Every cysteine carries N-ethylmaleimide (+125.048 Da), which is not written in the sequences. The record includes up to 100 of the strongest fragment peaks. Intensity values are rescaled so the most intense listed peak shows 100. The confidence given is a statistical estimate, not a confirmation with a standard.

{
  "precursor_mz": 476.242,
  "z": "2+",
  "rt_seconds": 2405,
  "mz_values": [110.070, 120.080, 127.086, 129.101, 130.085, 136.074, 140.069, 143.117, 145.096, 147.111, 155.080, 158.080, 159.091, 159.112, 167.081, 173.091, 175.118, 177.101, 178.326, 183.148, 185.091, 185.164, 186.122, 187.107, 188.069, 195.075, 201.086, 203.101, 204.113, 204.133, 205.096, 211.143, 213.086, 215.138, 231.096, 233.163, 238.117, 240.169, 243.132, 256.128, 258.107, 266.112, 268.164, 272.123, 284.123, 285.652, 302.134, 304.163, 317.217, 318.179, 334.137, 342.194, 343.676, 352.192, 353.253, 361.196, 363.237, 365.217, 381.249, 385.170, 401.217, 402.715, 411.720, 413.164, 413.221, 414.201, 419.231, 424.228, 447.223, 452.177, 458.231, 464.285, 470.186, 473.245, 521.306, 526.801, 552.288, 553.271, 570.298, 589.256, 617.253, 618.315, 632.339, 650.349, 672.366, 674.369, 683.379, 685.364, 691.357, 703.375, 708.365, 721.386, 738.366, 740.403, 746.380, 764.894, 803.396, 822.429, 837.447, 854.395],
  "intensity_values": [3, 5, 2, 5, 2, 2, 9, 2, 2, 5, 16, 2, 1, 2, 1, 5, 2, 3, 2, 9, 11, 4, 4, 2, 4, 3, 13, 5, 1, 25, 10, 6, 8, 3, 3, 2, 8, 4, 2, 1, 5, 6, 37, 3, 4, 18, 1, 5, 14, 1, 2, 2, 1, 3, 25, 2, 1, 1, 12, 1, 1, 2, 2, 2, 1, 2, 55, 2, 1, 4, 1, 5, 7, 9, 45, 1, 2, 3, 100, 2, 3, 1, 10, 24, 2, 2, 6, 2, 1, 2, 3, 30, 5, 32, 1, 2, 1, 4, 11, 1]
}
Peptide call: ETAEGFLGK (0.99)
PTMs: none; Formula: C42H66N10O15; Monoisotopic mass: 950.4709 Da; Explained intensity: 32%; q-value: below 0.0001; Neutral mass: 950.469 Da
Assigned peaks:
147.111,y1
204.133,y2
317.217,y3
464.285,y4
521.306,y5
650.349,y6
721.386,y7
361.196,y7^2
822.429,y8
411.720,y8^2
231.096,b2
302.134,b3
129.101,y1-H2O
130.085,y1-NH3
186.122,y2-H2O
187.107,y2-NH3
632.339,y6-H2O
703.375,y7-H2O
352.192,y7-H2O^2
402.715,y8-H2O^2
213.086,b2-H2O
284.123,b3-H2O
413.164,b4-H2O
470.186,b5-H2O
617.253,b6-H2O
203.101,a2
258.107,internal AEG
318.179,internal GFL
334.137,internal EGF
447.223,internal EGFL
120.080,immonium F

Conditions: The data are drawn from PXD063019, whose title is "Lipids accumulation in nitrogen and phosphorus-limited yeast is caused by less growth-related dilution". The study's record names Yarrowia lipolytica and Rhodotorula toruloides. Protease used: trypsin. How were the ions fragmented? By HCD.